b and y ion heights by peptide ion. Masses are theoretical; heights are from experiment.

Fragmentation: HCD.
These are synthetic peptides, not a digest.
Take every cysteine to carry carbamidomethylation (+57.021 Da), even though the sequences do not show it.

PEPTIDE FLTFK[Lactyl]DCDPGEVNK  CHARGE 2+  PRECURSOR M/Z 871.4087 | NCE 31
(147.113, 171) y1,
(261.156, 817) y2,
(261.160, 817) b2,
(360.224, 172) y3,
(362.207, 241) b3,
(489.267, 57) y4,
(492.728, 48) b7^2,
(546.288, 96) y5,
(627.279, 6) b10^2,
(643.341, 999) y6,
(758.368, 70) y7,
(797.875, 30) y13^2,
(918.399, 12) y8,
(984.450, 18) b7,
(1253.551, 6) b10,
(1594.742, 12) y13

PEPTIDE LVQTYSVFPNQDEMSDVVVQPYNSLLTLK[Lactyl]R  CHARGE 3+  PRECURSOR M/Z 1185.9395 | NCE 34
(175.119, 188) y1,
(341.218, 90) b3,
(488.319, 49) y3,
(589.367, 141) y4,
(702.451, 73) y5,
(902.567, 77) y7,
(1016.610, 101) y8,
(1276.726, 999) y10,
(1404.785, 246) y11,
(1503.853, 174) y12

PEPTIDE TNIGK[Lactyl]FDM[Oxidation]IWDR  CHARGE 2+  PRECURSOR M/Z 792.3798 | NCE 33
(175.119, 999) y1,
(216.098, 111) b2,
(290.146, 45) y2,
(329.182, 16) b3,
(386.203, 16) b4,
(476.225, 21) y3,
(586.320, 13) b5,
(733.388, 106) b6,
(736.345, 13) y5,
(851.372, 15) y6,
(998.440, 16) y7

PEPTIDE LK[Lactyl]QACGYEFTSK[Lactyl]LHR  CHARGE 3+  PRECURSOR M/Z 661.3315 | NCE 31
(156.593, 33) y2^2,
(175.119, 999) y1,
(314.207, 484) b2,
(356.709, 59) y5^2,
(407.233, 112) y6^2,
(425.262, 232) y3,
(442.266, 78) b3,
(513.303, 83) b4,
(625.378, 140) y4,
(626.820, 50) y9^2,
(655.330, 105) y10^2,
(673.334, 38) b5,
(712.410, 318) y5,
(770.864, 48) y12^2,
(813.458, 275) y6,
(834.894, 11) y13^2,
(904.438, 31) b14^2,
(960.526, 181) y7,
(1089.569, 130) y8,
(1309.654, 13) y10